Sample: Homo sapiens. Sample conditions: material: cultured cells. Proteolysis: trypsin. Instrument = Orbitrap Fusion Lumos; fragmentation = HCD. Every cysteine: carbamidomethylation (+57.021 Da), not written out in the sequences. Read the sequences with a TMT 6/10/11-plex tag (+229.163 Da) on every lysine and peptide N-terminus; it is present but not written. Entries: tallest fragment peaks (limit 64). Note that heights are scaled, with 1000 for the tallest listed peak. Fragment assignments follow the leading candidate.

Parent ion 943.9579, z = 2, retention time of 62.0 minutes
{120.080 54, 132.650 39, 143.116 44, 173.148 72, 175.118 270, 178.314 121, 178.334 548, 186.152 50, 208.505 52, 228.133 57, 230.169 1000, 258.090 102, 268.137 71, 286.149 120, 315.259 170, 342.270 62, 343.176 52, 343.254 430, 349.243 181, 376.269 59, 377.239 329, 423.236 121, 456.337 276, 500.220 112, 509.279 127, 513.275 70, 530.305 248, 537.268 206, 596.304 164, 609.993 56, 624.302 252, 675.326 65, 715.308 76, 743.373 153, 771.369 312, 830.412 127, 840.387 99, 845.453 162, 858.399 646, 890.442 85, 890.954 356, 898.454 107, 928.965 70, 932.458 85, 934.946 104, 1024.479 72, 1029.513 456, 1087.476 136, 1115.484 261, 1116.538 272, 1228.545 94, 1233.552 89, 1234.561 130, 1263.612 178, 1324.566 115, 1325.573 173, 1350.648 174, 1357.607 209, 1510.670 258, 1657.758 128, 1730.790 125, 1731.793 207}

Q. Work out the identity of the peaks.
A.
175.118 y1
530.305 y4
932.458 y7
1029.513 y8
1116.538 y9
1263.612 y10
1350.648 y11
1510.670 y12
377.239 b1
537.268 b2
624.302 b3
771.369 b4
858.399 b5
1115.484 b7
1357.607 b9
286.149 y2-NH3
513.275 y4-NH3
840.387 b5-H2O
349.243 a1
509.279 a2
596.304 a3
743.373 a4
934.946 precursor-H2O++
228.133 internal QV
258.090 internal PC
500.220 internal PCIE
120.080 Imm-F
230.169 whole tag

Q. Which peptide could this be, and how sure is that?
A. FCSFSPCIEQVQR (confident)

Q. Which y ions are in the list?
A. y1, y4, y7, y8, y9, y10, y11 and y12.

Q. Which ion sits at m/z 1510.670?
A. m/z: 1510.670 | Ion: y12 | Description: the last 12 residues (CSFSPCIEQVQR), charge 1+

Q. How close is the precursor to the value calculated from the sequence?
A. Calculated m/z: 943.9582; error: -0.3 ppm.

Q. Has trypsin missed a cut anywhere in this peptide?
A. None.